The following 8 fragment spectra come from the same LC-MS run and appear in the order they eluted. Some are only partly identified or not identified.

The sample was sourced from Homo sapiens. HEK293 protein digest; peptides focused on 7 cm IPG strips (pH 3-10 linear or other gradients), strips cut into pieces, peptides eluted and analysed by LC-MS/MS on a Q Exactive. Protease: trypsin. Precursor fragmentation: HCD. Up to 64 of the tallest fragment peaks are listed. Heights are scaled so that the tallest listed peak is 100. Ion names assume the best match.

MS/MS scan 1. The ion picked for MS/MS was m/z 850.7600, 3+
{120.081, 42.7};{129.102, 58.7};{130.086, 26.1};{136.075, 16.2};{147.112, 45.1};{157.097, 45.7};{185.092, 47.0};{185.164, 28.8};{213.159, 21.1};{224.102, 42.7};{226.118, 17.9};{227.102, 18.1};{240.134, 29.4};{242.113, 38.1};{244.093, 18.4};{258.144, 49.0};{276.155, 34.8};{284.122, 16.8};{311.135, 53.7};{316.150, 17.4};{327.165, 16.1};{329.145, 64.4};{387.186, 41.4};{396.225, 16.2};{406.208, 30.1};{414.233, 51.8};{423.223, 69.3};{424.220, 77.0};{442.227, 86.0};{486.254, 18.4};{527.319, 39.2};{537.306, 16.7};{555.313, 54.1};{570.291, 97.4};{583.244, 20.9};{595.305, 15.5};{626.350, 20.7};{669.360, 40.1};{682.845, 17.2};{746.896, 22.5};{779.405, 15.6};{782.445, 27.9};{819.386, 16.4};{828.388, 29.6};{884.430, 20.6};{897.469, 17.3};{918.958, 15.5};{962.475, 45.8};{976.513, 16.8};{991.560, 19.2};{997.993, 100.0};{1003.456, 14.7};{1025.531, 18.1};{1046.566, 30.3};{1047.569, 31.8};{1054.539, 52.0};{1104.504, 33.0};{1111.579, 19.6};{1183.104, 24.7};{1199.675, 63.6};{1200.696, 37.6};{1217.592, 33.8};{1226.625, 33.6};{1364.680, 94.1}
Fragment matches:
y1 +K: 147.112
y2 +E: 276.155
y3 +F: 423.223
y4 +F: 570.291
y5 +V: 669.360
y6 +I: 782.445
y7 +D: 897.469
y8 +Q: 1025.531
y11 +PNQ: 1364.680
y11++: 682.845
y12++ +K: 746.896
y15++ +TQD: 918.958
y16++ +S: 962.475
y17++ +A: 997.993
y18++ +I: 1054.539
y21++ +GSL: 1183.104
y22++ +S: 1226.625
b2 +PS: 185.092
b3 +G: 242.113
b4 +S: 329.145
b5 +L: 442.227
b6 +I: 555.313
b7 +A: 626.350
b17++: 884.430
y1-H2O: 129.102
y1-NH3: 130.086
y2-H2O: 258.144
b3-H2O: 224.102
b4-H2O: 311.135
b5-H2O: 424.220
b6-H2O: 537.306
a2: 157.097
a5: 414.233
a6: 527.319
int(IV-CO): 185.164
int(IV): 213.159
int(QD): 244.093
int(PNQQD): 583.244
imm F: 120.081
Candidate peptides:
1. PSGSLIASTQDKPNQQDIVFFEK selected as M+1 - 90%
Backbone bonds with an ion: 18 of 22
From protein: Elongator complex protein 1 (ELP1, O95163)
Residues: 248-270
Precursor neutral mass: 2549.258 Da (M+1 peak)

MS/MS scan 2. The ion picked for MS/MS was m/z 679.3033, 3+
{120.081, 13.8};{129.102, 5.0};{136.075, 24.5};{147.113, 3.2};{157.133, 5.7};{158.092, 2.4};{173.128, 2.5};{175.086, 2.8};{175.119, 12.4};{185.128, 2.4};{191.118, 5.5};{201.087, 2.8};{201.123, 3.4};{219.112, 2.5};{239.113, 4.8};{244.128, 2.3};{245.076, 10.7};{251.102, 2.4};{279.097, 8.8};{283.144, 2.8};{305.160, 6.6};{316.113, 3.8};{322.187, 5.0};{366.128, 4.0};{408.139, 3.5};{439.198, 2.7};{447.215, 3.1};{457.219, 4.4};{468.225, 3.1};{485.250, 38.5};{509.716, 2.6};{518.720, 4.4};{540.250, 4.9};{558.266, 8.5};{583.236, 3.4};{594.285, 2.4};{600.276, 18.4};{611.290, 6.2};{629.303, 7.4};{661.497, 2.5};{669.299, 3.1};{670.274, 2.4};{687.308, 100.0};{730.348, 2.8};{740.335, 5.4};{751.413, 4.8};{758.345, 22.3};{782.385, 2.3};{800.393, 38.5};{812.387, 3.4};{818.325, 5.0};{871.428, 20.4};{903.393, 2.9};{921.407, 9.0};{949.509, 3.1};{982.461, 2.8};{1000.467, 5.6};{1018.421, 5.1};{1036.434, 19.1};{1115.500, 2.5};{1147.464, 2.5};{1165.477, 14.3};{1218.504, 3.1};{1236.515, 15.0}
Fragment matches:
y1 +R: 175.119
y2 +F: 322.187
y3 +Y: 485.250
y4 +D: 600.276
y5 +S: 687.308
y6 +I: 800.393
y7 +A: 871.428
y8 +E: 1000.467
y9 +D: 1115.500
b2 +AF: 219.112
b4 +TH: 457.219
b5 +T: 558.266
b6 +A: 629.303
b7 +Q[+0.9840]: 758.345
b8 +Y: 921.407
b9 +D: 1036.434
b9++: 518.720
b10 +E: 1165.477
b11 +A: 1236.515
y1-NH3: 158.092
y2-NH3: 305.160
y3-NH3: 468.225
y5-H2O: 669.299
y6-H2O: 782.385
y8-H2O: 982.461
b5-H2O: 540.250
b6-H2O: 611.290
b7-H2O: 740.335
b8-H2O: 903.393
b9-H2O: 1018.421
b9-H2O++: 509.716
b10-H2O: 1147.464
b11-H2O: 1218.504
a2: 191.118
a7: 730.348
int(AI-CO): 157.133
int(IS-CO): 173.128
int(AI): 185.128
int(AQ[+0.9840]): 201.087
int(IS): 201.123
int(TH): 239.113
int(DE): 245.076
int(YD-CO): 251.102
int(YD): 279.097
int(DEA): 316.113
int(SDY): 366.128
int(Q[+0.9840]YD): 408.139
imm F: 120.081
imm Y: 136.075
Candidate peptides:
1. AFTHTAQ[+0.9840]YDEAISDYFR - 99%
Precursor mass error: -3.9 ppm
Backbone bonds with an ion: 14 of 16
From protein: Bifunctional purine biosynthesis protein ATIC (ATIC, P31939)
Residues: 178-194
Precursor neutral mass: 2034.888 Da

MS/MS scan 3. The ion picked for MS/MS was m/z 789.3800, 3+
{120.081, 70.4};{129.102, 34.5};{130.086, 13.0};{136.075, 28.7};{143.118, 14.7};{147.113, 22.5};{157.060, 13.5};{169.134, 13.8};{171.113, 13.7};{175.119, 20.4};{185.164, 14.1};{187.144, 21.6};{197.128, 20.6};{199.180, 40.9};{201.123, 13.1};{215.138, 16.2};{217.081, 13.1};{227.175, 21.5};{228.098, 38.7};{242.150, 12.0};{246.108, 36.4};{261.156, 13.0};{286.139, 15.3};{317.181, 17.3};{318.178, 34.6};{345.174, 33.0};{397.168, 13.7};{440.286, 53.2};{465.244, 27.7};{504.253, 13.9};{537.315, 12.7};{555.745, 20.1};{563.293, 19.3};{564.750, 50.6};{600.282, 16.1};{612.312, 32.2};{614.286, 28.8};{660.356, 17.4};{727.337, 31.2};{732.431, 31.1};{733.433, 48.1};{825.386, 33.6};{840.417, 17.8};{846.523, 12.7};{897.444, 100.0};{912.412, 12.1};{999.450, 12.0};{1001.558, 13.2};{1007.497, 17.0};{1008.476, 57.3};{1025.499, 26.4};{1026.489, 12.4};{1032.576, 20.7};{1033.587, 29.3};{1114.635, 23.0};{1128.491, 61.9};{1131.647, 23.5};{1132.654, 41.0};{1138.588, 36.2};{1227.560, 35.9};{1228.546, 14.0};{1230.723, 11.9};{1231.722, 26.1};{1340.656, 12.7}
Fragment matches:
y1 +K: 147.113
y2 +N: 261.156
y3 +G: 318.178
y4 +F: 465.244
y5 +F: 612.312
y6 +D: 727.337
y7 +L: 840.417
y8 +G: 897.444
y9 +Q: 1025.499
y10 +L: 1138.588
b4: 563.293
b6 +FD: 825.386
b7 +S: 912.412
b8 +S: 999.450
b9 +E: 1128.491
b9++: 564.750
b10 +V: 1227.560
b10++: 614.286
b11 +L: 1340.656
y1-H2O: 129.102
y1-NH3: 130.086
y9-H2O: 1007.497
y9-NH3: 1008.476
y9-H2O++: 504.253
b9-H2O++: 555.745
int(GL-CO): 143.118
int(GL): 171.113
int(SE): 217.081
int(LQ): 242.150
int(GLD): 286.139
imm F: 120.081
imm Y: 136.075
Candidate peptides:
1. RKYDFDSSEVLQGLDFFGNK selected as M+1 - 90%
Backbone bonds with an ion: 15 of 19
From protein: Probable ATP-dependent RNA helicase DDX52 (DDX52, Q9Y2R4)
Residues: 33-52
Precursor neutral mass: 2365.118 Da (M+1 peak)

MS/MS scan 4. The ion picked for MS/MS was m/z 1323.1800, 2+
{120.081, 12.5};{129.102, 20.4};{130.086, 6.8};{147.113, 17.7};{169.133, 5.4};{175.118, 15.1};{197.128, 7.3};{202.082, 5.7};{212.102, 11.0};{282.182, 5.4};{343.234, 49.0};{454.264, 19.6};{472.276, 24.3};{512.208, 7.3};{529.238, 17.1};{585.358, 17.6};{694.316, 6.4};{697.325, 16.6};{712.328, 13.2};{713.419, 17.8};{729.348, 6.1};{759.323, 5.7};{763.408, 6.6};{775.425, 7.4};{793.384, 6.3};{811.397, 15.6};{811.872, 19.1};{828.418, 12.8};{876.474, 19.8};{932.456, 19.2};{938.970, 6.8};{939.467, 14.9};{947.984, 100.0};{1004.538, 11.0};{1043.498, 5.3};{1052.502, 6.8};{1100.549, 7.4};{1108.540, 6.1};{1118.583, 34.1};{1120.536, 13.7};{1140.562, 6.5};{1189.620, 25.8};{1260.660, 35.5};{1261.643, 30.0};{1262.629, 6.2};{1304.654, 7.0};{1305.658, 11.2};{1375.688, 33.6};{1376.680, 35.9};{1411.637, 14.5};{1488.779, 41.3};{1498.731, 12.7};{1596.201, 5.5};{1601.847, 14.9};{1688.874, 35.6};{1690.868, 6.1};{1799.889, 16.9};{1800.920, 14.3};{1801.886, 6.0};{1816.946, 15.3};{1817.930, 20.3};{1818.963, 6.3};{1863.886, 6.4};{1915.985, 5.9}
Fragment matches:
y1 +K: 147.113
y3 +PV: 343.234
y4 +E: 472.276
y5 +I: 585.358
y6 +Q: 713.419
y7 +Y: 876.474
y8 +Q: 1004.538
y9 +N: 1118.583
y10 +A: 1189.620
y11 +A: 1260.660
y12 +D: 1375.688
y13 +L: 1488.779
y14 +L: 1601.847
y15 +S: 1688.874
y16 +Q: 1816.946
y17 +V: 1915.985
b7: 729.348
b8 +V: 828.418
b10 +QS: 1043.498
y1-H2O: 129.102
y1-NH3: 130.086
y4-H2O: 454.264
y16-NH3: 1799.889
b3-H2O: 282.182
b7-NH3: 712.328
b8-NH3: 811.397
int(PV-CO): 169.133
int(PV): 197.128
int(NS): 202.082
y12 isotope: 1376.680
Candidate peptides:
1. ISVNSNNVQSLLDAANQYQIEPVK selected as M+1 - 90%
Backbone bonds with an ion: 16 of 23
From protein: Kelch-like protein 7 (KLHL7, Q8IXQ5)
Residues: 107-130
Precursor neutral mass: 2644.345 Da (M+1 peak)

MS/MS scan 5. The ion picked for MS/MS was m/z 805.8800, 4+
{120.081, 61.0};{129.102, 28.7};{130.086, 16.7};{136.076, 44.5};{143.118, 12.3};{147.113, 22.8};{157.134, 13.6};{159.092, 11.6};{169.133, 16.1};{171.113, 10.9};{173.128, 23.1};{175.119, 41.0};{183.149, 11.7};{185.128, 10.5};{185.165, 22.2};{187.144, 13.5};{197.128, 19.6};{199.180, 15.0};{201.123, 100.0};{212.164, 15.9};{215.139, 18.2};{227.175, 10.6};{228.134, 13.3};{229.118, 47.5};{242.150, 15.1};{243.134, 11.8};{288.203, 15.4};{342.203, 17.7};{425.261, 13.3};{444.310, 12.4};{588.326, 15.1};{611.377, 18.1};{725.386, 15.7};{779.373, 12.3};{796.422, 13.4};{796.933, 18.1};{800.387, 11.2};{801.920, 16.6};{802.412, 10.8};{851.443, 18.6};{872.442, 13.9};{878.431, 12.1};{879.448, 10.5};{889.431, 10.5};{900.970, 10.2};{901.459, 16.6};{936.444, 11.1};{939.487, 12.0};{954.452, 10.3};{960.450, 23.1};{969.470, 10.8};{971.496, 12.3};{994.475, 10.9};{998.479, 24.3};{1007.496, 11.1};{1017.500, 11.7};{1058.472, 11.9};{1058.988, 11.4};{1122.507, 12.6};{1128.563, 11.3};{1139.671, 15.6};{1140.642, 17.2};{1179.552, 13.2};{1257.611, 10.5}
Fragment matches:
y1 +R: 175.119
y2 +L: 288.203
y3 +H: 425.261
y4 +Y: 588.326
y5 +H: 725.386
y6 +F: 872.442
y8 +QQ: 1128.563
y9 +E: 1257.611
y15++: 936.444
y19++: 1122.507
b2 +DI: 229.118
b3 +L: 342.203
a2: 201.123
imm F: 120.081
imm Y: 136.076
Candidate peptides:
1. DILVDLGHLEGADAGEEDLEQQFHYHLR selected as M+1 - 85%
2. something else - 15%
Backbone bonds with an ion: 12 of 27
From protein: Mid1-interacting protein 1 (MID1IP1, Q9NPA3)
Residues: 125-152
Precursor neutral mass: 3219.491 Da (M+1 peak)

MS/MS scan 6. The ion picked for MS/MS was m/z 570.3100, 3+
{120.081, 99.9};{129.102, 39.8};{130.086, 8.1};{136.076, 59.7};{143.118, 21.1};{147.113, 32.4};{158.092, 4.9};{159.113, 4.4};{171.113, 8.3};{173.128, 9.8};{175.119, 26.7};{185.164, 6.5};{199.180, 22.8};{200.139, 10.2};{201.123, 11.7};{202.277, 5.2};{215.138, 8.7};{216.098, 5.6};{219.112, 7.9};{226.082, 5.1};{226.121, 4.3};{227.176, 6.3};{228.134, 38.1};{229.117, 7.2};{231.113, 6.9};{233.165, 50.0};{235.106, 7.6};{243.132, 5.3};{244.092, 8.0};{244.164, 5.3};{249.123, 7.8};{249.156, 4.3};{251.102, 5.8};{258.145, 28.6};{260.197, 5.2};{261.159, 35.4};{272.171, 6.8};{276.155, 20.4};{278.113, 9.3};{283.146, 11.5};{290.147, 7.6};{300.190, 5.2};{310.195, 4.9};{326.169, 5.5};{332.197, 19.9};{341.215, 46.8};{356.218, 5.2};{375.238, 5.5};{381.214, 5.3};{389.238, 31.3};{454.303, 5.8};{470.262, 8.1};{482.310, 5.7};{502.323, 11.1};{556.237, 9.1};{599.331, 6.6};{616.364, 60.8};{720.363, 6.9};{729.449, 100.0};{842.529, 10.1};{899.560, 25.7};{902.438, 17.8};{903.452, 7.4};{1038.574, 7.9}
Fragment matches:
y1 +K: 147.113
y2 +E: 276.155
y3 +L: 389.238
y4 +L: 502.323
y5 +N: 616.364
y6 +I: 729.449
y7 +I: 842.529
y8 +G: 899.560
b2 +LF: 261.159
b3 +A: 332.197
y1-H2O: 129.102
y1-NH3: 130.086
y2-H2O: 258.145
a2: 233.165
int(GI-CO): 143.118
int(GI): 171.113
int(II-CO): 199.180
int(IN-CO): 200.139
int(LE-CO): 215.138
int(FA): 219.112
int(II): 227.176
int(IN): 228.134
int(AY): 235.106
int(LE): 243.132
int(IIN): 341.215
int(LLE): 356.218
int(IINL): 454.303
int(NLLE): 470.262
imm F: 120.081
imm Y: 136.076
Candidate peptides:
1. LFAAYN[+0.9840]EGIINLLEK - 75%
2. LFAAYNEGIINLLEK selected as M+1 - 25%
The extra dalton could be deamidation or an isotope peak.
From protein: Phosphatidylinositol-binding clathrin assembly protein (PICALM, Q13492)
Residues: 207-221
Precursor neutral mass: 1707.908 Da

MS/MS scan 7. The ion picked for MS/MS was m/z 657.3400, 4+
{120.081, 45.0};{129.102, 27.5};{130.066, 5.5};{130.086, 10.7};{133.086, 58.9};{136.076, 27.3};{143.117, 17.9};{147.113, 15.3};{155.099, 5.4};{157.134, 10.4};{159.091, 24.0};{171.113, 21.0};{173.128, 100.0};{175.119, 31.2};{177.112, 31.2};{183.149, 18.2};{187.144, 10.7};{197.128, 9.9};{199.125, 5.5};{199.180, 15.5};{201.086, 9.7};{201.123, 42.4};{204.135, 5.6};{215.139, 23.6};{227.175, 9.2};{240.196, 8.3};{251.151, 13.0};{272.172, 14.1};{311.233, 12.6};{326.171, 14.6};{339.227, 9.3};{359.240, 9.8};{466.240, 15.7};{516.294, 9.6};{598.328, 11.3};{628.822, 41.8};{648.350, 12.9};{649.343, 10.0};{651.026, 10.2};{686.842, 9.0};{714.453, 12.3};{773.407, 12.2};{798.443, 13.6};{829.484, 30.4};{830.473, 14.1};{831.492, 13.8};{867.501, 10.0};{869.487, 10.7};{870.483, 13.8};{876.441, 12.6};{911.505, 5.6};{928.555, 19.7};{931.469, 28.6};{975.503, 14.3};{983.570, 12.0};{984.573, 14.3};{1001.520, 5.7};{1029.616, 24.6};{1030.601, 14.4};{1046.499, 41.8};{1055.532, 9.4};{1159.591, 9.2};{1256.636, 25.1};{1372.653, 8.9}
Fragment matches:
y1 +R: 175.119
y6: 773.407
y8 +GT: 931.469
y8++: 466.240
y9 +D: 1046.499
y10 +I: 1159.591
y11 +P: 1256.636
y11++: 628.822
b2 +SI: 201.123
a2: 173.128
int(IDP): 326.171
imm F: 120.081
imm W: 159.091
Candidate peptides:
1. SILTDNPTWIIDPIDGTTNFVHR selected as M+1 - 90%
Backbone bonds with an ion: 7 of 22
From protein: Inositol monophosphatase 1 (IMPA1, P29218)
Residues: 79-101
Precursor neutral mass: 2625.331 Da (M+1 peak)

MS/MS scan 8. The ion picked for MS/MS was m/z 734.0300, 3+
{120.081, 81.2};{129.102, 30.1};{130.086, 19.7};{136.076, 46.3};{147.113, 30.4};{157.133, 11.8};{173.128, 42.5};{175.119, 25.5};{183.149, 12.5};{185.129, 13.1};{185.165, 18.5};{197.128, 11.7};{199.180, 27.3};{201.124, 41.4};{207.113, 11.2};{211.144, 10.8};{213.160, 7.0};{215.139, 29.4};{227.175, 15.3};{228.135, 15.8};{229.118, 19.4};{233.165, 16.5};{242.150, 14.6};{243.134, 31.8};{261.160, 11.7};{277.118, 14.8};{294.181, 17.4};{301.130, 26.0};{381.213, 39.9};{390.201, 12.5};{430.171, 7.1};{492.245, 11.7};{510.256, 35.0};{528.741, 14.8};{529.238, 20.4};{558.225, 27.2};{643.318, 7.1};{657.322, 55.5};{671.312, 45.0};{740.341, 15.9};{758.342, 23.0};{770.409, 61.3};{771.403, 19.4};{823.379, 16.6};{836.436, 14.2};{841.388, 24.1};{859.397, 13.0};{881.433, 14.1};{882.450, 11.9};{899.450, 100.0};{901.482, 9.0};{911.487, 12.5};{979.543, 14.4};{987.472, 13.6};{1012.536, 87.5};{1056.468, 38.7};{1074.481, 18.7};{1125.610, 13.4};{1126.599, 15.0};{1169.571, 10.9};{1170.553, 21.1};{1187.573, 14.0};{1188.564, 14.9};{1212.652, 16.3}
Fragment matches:
y1 +K: 147.113
y2 +F: 294.181
y3 +S: 381.213
y4 +E: 510.256
y5 +F: 657.322
y6 +L: 770.409
y7 +E: 899.450
y8 +I: 1012.536
y9 +L: 1125.610
y10 +S: 1212.652
b2 +YH: 301.130
b3 +E: 430.171
b4 +Q: 558.225
b5 +L: 671.312
b6 +S: 758.342
b7 +T: 859.397
b9 +QS: 1074.481
b10 +L: 1187.573
y1-H2O: 129.102
y1-NH3: 130.086
y4-H2O: 492.245
y7-H2O: 881.433
b6-H2O: 740.341
b7-H2O: 841.388
b9-H2O: 1056.468
b9-H2O++: 528.741
b9-NH3++: 529.238
b10-H2O: 1169.571
b10-NH3: 1170.553
a5: 643.318
int(LS-CO): 173.128
int(LI-CO): 199.180
int(LS): 201.124
int(IE-CO): 215.139
int(LI): 227.175
int(LF-CO): 233.165
int(QL): 242.150
int(IE): 243.134
int(LF): 261.160
int(FE): 277.118
int(ELF): 390.201
imm F: 120.081
imm Y: 136.076
Candidate peptides:
1. YHEQLSTQSLIELFESFK selected as M+1 - 90%
Backbone bonds with an ion: 16 of 17
From protein: Clathrin heavy chain 1 (CLTC, Q00610)
Residues: 689-706
Precursor neutral mass: 2199.068 Da (M+1 peak)